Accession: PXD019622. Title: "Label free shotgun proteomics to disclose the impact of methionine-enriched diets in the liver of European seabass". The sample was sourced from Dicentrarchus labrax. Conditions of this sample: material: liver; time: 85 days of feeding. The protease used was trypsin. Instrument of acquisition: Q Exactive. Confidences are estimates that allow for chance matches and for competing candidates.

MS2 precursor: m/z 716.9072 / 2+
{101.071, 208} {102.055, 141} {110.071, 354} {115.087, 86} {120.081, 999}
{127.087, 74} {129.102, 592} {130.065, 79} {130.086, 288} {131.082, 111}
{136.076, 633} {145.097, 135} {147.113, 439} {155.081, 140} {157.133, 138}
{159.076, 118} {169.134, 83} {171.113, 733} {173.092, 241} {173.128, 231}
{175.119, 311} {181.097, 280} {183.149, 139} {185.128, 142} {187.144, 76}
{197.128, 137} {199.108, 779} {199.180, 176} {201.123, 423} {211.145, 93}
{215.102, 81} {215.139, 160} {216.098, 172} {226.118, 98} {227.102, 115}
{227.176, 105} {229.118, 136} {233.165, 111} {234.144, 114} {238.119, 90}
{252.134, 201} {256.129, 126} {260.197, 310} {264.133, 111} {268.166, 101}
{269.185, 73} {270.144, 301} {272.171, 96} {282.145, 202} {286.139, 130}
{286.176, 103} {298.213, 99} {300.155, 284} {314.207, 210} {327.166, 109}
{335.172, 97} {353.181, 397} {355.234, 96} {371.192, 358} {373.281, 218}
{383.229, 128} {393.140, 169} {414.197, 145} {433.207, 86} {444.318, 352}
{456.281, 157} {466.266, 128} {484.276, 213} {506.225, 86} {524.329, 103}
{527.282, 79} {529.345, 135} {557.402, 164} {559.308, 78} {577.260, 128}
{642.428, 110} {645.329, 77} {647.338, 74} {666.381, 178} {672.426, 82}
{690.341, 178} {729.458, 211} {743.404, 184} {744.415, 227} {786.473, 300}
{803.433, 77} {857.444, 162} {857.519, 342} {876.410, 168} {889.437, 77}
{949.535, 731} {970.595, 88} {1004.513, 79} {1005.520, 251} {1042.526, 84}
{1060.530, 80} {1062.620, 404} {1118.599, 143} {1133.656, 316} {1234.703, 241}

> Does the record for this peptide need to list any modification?
Negative.

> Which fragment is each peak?
147.11 y1 +K; 260.20 y2 +L; 373.28 y3 +L; 444.32 y4 +A; 557.40 y5 +I; 672.43 y6 +D; 786.47 y7 +N; 949.54 y8 +Y; 1062.62 y9 +L; 1133.66 y10 +A; 1234.70 y11 +T; 666.38 y12++ +P; 199.11 b2 +TP; 300.16 b3 +T; 371.19 b4 +A; 484.28 b5 +L; 647.34 b6 +Y; 876.41 b8 +ND; 1060.53 b10 +IA; 129.10 y1-H2O; 130.09 y1-NH3; 181.10 b2-H2O; 282.15 b3-H2O; 353.18 b4-H2O; 466.27 b5-H2O; 1042.53 b10-H2O; 171.11 a2; 456.28 a5; 145.10 int. TA-CO; 155.08 int. TA-H2O; 157.13 int. AL-CO; 173.09 int. TA; 185.13 int. AL; 199.18 int. LL-CO; 201.12 int. DI-CO; 227.18 int. LL; 229.12 int. DI; 252.13 int. PTA-H2O; 268.17 int. TAL-H2O; 270.14 int. PTA; 286.18 int. TAL; 298.21 int. IAL; 383.23 int. PTAL; 393.14 int. YND; 414.20 int. NDIA; 506.23 int. LYND; 136.08 Imm-Y

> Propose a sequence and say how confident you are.
TPTALYNDIALLK
Match confidence: 0.99
Alternative assignments: nothing close

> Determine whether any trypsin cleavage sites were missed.
None present.

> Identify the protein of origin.
trypsin (A0A8C4DH66), residues 389 to 401 (shared; other genes: 2).